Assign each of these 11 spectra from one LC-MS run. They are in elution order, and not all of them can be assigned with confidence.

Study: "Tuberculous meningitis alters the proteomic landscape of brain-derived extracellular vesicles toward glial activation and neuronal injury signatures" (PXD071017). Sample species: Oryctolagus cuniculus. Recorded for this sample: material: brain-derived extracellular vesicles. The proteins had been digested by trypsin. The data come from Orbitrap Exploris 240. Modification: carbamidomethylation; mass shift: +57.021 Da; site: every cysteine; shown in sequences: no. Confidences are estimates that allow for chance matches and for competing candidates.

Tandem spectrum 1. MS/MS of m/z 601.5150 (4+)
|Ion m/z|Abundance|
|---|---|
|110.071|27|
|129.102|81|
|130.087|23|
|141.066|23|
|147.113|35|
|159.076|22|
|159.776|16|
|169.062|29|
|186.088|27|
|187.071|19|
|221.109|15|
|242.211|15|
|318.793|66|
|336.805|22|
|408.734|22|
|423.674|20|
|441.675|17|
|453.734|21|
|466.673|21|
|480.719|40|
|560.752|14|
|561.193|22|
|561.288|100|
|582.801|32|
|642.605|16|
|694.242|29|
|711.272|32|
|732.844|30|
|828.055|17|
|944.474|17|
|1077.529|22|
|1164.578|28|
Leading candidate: ANSEHN[Deamidated]GPMDGQSGTETKPDTTK
Estimated probability: 75%
Lower-ranked matches: AN[Deamidated]SEHNGPMDGQSGTETKPDTTK (15%)
Fragment ions, assuming the first:
ion	m/z
immonium H	110.071
y1-H2O	129.102
y1-NH3	130.087
int. GT-H2O	141.066
y1	147.113
int. GT	159.076
b2-NH3	169.062
b2	186.088
y5	561.288
y11^2+	582.801
b7-NH3	694.242
b7	711.272
y14^2+	732.844
y10	1077.529
y11	1164.578

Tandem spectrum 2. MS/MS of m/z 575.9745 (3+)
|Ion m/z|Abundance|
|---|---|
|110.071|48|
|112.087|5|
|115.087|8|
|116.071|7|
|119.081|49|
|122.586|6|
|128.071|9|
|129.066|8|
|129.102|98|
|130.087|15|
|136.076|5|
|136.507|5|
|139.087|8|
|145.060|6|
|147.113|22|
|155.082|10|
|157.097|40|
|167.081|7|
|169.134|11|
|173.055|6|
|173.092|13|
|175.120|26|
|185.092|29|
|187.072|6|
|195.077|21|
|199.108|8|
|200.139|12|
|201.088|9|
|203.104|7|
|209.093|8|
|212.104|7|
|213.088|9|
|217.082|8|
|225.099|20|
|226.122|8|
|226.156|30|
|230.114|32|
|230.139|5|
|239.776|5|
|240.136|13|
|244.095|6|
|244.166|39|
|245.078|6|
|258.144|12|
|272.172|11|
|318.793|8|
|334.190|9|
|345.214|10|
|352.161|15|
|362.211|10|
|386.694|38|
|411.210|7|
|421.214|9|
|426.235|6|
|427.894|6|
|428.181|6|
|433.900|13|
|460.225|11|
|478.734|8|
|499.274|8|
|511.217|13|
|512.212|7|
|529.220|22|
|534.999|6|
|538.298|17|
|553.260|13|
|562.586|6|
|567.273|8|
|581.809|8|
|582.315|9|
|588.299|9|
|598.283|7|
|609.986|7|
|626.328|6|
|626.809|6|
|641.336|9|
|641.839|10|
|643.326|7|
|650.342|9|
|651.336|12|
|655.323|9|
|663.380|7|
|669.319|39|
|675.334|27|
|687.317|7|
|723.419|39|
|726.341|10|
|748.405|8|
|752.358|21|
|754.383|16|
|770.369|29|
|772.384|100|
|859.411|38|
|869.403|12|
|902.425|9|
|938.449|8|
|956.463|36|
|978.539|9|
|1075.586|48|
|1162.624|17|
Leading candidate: TQPVHSPPPREPSAPK as its M+1 isotope
Estimated probability: 90%
Modifications: none
Fragment ions:
ion	m/z
immonium H	110.071
immonium R-NH3	112.087
y2^2+	122.586
y1-H2O	129.102
y1-NH3	130.087
y1	147.113
b2-H2O	212.104
b2-NH3	213.088
y2-H2O	226.156
b2	230.114
y2	244.166
int. PVH	334.190
b4	426.235
y14^3+	499.274
y10^2+	538.298
y11^2+	581.809
y11^2+ isotope	582.315
y12-H2O^2+	641.336
y12-H2O^2+ isotope	641.839
y12^2+	650.342
y14^2+	748.405
y9	978.539
y10	1075.586
y11	1162.624

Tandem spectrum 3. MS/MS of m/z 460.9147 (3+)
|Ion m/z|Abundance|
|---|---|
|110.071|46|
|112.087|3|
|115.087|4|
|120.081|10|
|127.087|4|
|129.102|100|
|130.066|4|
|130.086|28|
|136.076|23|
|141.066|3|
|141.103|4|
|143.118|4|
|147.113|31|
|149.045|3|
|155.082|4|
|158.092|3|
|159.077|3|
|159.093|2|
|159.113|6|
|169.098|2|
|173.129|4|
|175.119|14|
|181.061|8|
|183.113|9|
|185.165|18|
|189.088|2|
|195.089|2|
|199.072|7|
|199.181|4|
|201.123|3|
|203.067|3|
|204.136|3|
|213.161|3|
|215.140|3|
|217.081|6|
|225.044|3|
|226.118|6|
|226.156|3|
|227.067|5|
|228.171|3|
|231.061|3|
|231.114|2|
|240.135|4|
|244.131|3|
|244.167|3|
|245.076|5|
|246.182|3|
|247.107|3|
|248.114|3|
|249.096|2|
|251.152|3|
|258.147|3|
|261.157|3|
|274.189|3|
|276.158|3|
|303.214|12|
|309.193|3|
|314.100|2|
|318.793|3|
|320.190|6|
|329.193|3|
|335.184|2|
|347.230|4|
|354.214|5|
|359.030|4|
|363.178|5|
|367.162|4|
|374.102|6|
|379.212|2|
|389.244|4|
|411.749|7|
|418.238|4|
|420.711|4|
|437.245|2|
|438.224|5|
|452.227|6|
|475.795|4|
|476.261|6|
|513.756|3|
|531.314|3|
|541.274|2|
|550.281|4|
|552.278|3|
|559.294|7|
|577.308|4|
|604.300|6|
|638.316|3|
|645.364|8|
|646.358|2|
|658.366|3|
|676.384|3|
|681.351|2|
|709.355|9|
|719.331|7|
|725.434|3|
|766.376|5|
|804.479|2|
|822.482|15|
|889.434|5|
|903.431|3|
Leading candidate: LLQHGIN[Deamidated]ADDKR
Estimated probability: 75%
Fragment ions:
ion	m/z
immonium H	110.071
immonium R-NH3	112.087
y1-NH3	158.092
y1	175.119
a2	199.181
y2	303.214
y3	418.238
y9^2+	513.756
y5	604.300
b6-NH3	645.364
y6	719.331
y8	889.434

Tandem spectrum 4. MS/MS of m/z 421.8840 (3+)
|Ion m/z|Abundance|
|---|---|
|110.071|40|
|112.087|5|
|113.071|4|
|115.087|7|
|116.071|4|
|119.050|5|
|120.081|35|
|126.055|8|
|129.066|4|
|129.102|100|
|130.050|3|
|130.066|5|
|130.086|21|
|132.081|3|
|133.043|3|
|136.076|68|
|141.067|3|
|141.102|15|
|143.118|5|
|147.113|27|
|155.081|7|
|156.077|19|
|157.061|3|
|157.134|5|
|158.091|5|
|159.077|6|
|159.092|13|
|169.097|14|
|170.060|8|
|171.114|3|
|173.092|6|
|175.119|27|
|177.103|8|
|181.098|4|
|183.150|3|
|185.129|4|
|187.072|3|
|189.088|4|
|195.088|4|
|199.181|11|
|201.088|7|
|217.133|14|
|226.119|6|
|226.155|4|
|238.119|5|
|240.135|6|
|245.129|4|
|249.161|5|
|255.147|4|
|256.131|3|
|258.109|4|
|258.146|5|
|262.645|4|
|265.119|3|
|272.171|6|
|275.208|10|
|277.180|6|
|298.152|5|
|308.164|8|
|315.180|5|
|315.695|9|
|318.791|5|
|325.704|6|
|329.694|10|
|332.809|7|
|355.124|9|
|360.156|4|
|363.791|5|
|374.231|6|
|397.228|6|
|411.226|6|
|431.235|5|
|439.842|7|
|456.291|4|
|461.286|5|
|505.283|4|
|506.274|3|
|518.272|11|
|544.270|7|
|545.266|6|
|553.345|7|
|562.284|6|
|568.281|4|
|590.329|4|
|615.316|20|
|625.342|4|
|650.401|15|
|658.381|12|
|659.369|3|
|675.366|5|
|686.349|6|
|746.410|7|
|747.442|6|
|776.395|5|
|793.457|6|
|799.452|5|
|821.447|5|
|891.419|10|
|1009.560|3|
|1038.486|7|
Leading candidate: KPFDGEEWKK
Estimated probability: 99%
Modifications: none
Mass error: +0.5 ppm
Fragment ions:
ion	m/z
immonium F	120.081
y1-H2O	129.102
y1-NH3	130.086
y1	147.113
immonium W	159.092
b2	226.155
y2	275.208
y3	461.286
b5	545.266
y9^2+	568.281
y4	590.329
y6	776.395
y7	891.419
y8	1038.486

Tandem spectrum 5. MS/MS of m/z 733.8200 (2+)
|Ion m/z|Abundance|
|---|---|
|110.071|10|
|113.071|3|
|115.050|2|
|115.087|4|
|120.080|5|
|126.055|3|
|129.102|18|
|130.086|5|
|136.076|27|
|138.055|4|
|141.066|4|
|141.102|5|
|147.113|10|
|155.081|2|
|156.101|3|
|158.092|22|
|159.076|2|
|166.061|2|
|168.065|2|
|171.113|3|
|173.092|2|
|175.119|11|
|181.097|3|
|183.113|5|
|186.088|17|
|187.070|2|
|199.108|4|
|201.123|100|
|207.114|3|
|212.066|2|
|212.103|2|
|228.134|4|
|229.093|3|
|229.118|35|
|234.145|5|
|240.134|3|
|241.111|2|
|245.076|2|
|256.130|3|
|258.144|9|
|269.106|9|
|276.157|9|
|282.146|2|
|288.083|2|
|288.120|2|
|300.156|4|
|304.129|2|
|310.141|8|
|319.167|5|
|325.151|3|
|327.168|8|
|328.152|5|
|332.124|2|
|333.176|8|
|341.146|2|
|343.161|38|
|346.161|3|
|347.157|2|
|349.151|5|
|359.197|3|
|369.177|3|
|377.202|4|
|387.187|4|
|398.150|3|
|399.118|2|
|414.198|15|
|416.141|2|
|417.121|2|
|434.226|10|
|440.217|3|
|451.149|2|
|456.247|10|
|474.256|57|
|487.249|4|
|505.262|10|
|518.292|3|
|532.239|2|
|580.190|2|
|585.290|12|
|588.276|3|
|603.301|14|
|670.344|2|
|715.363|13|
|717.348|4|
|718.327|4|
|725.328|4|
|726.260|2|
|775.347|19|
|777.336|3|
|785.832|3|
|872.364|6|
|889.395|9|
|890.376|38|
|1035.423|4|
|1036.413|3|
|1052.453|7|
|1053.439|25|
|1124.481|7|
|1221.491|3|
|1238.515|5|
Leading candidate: DINAYN[Deamidated]GDEPTEK
Estimated probability: 99%
Modifications: deamidation on N6
Mass error: +3.1 ppm
Fragment ions:
ion	m/z
y1-H2O	129.102
y1-NH3	130.086
immonium Y	136.076
y1	147.113
int. NA-CO	158.092
int. PT-CO	171.113
int. PT-H2O	181.097
int. NA	186.088
int. PT	199.108
a2	201.123
int. IN	228.134
b2	229.118
int. DE	245.076
y2-H2O	258.144
y2	276.157
int. N[Deamidated]GD	288.083
int. EPT-H2O	310.141
b3-H2O	325.151
int. EPT	328.152
b3	343.161
int. NAY	349.151
y3-H2O	359.197
y3	377.202
b4	414.198
int. YN[Deamidated]GD	451.149
y4-H2O	456.247
y4	474.256
y5-H2O	585.290
y5	603.301
y6	718.327
y7	775.347
y8-H2O	872.364
y8	890.376
y9-H2O	1035.423
y9-NH3	1036.413
y9	1053.439
y10	1124.481
y11-NH3	1221.491
y11	1238.515

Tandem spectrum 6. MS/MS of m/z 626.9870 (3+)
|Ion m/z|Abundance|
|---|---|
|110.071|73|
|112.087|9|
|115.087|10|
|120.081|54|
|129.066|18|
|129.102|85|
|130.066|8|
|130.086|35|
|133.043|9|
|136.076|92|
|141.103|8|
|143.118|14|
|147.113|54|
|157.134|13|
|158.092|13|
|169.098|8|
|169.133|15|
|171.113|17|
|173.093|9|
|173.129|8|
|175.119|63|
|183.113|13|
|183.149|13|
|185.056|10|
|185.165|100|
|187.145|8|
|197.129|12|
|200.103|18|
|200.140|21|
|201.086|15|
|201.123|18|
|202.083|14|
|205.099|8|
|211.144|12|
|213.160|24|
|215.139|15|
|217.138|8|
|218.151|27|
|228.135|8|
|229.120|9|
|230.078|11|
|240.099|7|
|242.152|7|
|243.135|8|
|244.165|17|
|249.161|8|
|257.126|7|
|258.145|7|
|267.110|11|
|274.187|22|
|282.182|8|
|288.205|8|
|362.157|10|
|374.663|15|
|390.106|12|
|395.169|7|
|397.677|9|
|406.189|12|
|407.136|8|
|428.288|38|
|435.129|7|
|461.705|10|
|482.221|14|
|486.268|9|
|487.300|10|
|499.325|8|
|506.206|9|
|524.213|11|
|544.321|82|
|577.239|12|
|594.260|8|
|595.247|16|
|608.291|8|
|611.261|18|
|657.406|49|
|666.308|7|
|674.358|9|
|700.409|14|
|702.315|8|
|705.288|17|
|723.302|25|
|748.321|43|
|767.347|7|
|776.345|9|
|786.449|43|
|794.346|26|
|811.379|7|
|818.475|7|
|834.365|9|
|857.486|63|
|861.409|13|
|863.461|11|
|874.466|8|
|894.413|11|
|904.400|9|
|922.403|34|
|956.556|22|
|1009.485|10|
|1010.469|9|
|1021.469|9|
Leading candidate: EQHEAQAQVAELGAQLR as its M+1 isotope
Estimated probability: 99%
Modifications: none
Fragment ions:
ion	m/z
immonium H	110.071
immonium R-NH3	112.087
y1-NH3	158.092
y1	175.119
b2-H2O	240.099
int. LGA	242.152
int. GAQ	257.126
y2	288.205
b6^2+	362.157
b3	395.169
b7^2+	397.677
b8^2+	461.705
y4	487.300
b4-H2O	506.206
b4	524.213
y5	544.321
b5-H2O	577.239
b5	595.247
y6	657.406
b6	723.302
y7	786.449
b7	794.346
y8	857.486
a8	894.413
b8-H2O	904.400
b8	922.403
y9	956.556
b9	1021.469

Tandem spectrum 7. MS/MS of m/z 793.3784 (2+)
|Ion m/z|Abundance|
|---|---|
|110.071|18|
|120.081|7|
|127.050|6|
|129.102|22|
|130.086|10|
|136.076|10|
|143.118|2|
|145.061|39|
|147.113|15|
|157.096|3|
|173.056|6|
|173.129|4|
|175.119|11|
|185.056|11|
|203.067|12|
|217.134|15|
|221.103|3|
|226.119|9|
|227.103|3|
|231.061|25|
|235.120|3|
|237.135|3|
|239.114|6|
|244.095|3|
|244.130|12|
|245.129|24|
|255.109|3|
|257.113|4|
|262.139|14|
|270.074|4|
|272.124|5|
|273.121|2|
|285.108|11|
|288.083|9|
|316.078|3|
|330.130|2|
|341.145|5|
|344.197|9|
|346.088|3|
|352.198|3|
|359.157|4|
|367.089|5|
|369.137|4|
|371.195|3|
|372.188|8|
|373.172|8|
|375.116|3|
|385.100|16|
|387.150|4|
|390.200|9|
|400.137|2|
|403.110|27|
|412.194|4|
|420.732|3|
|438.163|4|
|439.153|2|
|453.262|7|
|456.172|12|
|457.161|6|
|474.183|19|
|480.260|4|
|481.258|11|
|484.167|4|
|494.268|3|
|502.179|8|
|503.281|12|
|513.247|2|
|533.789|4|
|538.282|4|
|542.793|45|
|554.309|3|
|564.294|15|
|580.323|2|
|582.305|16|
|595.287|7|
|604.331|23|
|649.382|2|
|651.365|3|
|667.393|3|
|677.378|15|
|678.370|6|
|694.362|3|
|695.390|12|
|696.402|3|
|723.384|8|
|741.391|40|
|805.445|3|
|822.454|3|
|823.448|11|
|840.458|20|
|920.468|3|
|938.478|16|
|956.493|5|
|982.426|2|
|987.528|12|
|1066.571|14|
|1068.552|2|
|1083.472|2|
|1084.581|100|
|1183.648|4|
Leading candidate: DDN[Deamidated]GVPFVHTIQDK
Estimated probability: 99%
Modifications: deamidation on N3
Mass error: +0.2 ppm
Fragment ions:
ion	m/z
immonium H	110.071
immonium F	120.081
y1-H2O	129.102
y1-NH3	130.086
int. N[Deamidated]G-CO	145.061
y1	147.113
int. GV	157.096
int. N[Deamidated]G	173.056
a2	203.067
int. PF-CO	217.134
int. HT-H2O	221.103
b2	231.061
int. VH	237.135
int. HT	239.114
int. QD	244.095
y2-H2O	244.130
int. PF	245.129
y2	262.139
int. N[Deamidated]GV	272.124
int. DN[Deamidated]G	288.083
int. VPF	344.197
b3	346.088
int. HTI	352.198
y3-H2O	372.188
y3-NH3	373.172
a4	375.116
b4-H2O	385.100
int. DN[Deamidated]GV	387.150
y3	390.200
b4	403.110
y7^2+	420.732
a5	474.183
int. HTIQ	480.260
int. PFVH	481.258
b5-H2O	484.167
y8^2+	494.268
b5	502.179
y4	503.281
y9-H2O^2+	533.789
y9^2+	542.793
int. PFVHT	582.305
y5	604.331
int. PFVHTI	695.390
y6-H2O	723.384
y6	741.391
y7-H2O	822.454
y7	840.458
b9	982.426
y8	987.528
y9-H2O	1066.571
b10	1083.472
y9	1084.581
y10	1183.648

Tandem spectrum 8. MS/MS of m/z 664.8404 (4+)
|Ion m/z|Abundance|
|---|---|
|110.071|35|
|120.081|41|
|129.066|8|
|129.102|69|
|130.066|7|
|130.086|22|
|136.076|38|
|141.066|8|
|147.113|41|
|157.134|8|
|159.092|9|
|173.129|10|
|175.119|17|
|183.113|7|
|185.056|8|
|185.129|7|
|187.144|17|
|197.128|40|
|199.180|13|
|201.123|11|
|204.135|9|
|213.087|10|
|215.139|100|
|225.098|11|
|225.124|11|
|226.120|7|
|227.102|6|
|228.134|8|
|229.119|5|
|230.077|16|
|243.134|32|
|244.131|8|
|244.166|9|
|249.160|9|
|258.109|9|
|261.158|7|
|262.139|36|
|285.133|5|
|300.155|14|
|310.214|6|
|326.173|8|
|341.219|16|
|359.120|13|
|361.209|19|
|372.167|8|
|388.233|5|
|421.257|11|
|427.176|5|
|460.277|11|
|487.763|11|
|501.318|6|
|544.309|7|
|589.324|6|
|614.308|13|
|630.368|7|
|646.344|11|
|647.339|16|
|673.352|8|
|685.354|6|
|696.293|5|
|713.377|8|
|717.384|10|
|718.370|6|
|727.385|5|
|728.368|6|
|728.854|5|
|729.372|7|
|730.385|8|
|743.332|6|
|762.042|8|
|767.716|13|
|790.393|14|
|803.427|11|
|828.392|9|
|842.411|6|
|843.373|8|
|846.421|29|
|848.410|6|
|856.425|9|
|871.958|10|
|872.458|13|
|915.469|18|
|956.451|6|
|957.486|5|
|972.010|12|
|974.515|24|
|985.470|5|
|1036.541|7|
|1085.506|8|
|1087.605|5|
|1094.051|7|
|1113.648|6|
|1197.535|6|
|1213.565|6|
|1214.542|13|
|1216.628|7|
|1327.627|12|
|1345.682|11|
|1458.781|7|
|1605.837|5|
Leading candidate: ELINN[Deamidated]ELSHFLEEIKEQEVVDK
Estimated probability: 65%
Lower-ranked matches: ELIN[Deamidated]NELSHFLEEIKEQEVVDK (20%); ELINNELSHFLEEIKEQEVVDK as its M+1 isotope (10%)
Fragment ions, assuming the first:
ion	m/z
immonium H	110.071
immonium F	120.081
y1-H2O	129.102
y1-NH3	130.086
y1	147.113
int. LS-CO	173.129
int. LS-H2O	183.113
int. LS	201.123
a2	215.139
int. SH	225.098
b2-H2O	225.124
int. IN	228.134
int. EV	229.119
int. NN[Deamidated]	230.077
b2	243.134
y2-H2O	244.131
int. EQ	258.109
y2	262.139
int. HF	285.133
int. LIN	341.219
int. NN[Deamidated]E	359.120
y3	361.209
int. SHF	372.167
y4	460.277
y8^2+	487.763
y9^2+	544.309
y5	589.324
b16^3+	647.339
y11^2+	673.352
y6	717.384
y19^3+	767.716
y13^2+	803.427
y7	846.421
y14^2+	871.958
y14^2+ isotope	872.458
y15^2+	915.469
y8-NH3	957.486
y16^2+	972.010
y8	974.515
y17^2+	1036.541
y9	1087.605
y18^2+	1094.051
y10	1216.628
y11	1345.682
y12	1458.781
y13	1605.837

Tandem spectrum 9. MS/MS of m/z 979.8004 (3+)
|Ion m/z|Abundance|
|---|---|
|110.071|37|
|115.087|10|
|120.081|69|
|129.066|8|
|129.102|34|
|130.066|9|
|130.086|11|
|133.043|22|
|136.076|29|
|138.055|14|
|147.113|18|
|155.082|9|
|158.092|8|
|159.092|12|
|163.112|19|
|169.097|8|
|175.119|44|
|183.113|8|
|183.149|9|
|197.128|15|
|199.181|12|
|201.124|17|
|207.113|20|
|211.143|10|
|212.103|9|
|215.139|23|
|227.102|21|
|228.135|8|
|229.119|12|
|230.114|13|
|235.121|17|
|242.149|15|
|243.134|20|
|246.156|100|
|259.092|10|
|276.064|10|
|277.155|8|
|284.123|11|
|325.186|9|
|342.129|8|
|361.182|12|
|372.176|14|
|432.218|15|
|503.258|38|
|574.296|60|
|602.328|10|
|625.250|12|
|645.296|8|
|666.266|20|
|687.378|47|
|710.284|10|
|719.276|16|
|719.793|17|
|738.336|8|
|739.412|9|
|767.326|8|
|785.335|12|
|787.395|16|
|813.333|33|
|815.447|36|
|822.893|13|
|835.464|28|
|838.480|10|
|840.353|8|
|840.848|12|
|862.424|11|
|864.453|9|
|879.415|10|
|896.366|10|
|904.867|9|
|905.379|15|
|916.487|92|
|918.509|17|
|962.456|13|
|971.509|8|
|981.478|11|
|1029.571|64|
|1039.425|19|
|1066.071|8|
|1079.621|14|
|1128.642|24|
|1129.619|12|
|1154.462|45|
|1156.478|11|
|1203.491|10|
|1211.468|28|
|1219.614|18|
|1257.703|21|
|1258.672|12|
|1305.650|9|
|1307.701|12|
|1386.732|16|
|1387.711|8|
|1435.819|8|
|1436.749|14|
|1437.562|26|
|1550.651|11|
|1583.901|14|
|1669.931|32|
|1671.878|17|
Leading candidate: SFCDRFPEDGPELEEVLTQLAAADAR as its M+1 isotope
Estimated probability: 99%
Modifications: only the fixed ones
Fragment ions:
ion	m/z
immonium F	120.081
immonium C(cam)	133.043
int. GP	155.082
y1-NH3	158.092
y1	175.119
int. LT-H2O	197.128
int. EV-CO	201.124
a2	207.113
int. TQ-H2O	212.103
int. LT	215.139
int. PE	227.102
int. EV	229.119
int. TQ	230.114
int. QL	242.149
int. EL	243.134
y2	246.156
int. EE	259.092
int. CD	276.064
int. GPE	284.123
int. PED	342.129
y3	361.182
int. ELE	372.176
y4	432.218
y5	503.258
y6	574.296
int. PEDGPE	625.250
b5	666.266
y7	687.378
b12-H2O^2+	710.284
b13-NH3^2+	767.326
a6	785.335
b6	813.333
y8	815.447
b14^2+	840.353
b14^2+ isotope	840.848
b15-NH3^2+	896.366
b15^2+	904.867
y9	916.487
y10	1029.571
b8	1039.425
y11	1128.642
b9	1154.462
b10	1211.468
y12	1257.703
y13	1386.732
b12	1437.562
b13	1550.651

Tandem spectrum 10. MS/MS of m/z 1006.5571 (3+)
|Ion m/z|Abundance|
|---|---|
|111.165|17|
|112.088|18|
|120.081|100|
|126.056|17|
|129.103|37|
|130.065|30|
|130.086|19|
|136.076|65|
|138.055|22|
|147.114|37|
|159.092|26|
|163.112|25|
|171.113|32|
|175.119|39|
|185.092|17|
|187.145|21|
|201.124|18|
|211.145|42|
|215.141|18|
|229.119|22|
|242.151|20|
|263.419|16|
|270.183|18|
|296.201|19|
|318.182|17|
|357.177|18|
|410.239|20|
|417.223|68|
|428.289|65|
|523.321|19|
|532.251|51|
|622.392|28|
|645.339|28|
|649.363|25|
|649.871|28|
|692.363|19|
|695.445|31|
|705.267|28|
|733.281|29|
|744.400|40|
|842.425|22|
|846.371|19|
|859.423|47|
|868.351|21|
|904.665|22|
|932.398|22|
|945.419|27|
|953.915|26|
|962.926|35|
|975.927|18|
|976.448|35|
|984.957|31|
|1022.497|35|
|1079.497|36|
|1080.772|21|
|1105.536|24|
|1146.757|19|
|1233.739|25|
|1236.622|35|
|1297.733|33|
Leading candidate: GLVPLAQIVSWAQAGVEPSIM[Oxidation]GTGPIPAIK as its M+1 isotope
Estimated probability: 60%
Fragment ions:
ion	m/z
y1-H2O	129.103
y1-NH3	130.086
y1	147.114
immonium W	159.092
b2	171.113
b3	270.183
y4	428.289
y13^2+	649.363
y13^2+ isotope	649.871
y7	695.445
y13	1297.733

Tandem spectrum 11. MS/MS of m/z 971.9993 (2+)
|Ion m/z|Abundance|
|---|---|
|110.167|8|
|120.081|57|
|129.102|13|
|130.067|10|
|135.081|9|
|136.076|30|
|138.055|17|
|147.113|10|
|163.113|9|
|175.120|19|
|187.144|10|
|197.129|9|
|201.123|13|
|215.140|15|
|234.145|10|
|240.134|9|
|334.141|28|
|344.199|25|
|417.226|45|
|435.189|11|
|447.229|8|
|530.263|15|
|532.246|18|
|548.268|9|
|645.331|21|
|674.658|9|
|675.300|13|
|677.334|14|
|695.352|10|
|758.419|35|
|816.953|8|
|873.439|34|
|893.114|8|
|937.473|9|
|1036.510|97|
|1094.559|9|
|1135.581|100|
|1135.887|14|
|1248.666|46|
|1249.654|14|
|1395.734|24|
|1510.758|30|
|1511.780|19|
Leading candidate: ITFADFLVYN[Deamidated]ILDQNR
Estimated probability: 99%
Modifications: deamidation on N10
Mass error: +0.2 ppm
Fragment ions:
ion	m/z
immonium F	120.081
immonium Y	136.076
y1	175.120
a2	187.144
b2-H2O	197.129
b2	215.140
int. FAD	334.141
b3-H2O	344.199
y3	417.226
int. TFAD	435.189
b5-H2O	530.263
y4	532.246
b5	548.268
y5	645.331
b6-H2O	677.334
b6	695.352
y6	758.419
y7	873.439
y8	1036.510
y9	1135.581
y10	1248.666
y11	1395.734
y12	1510.758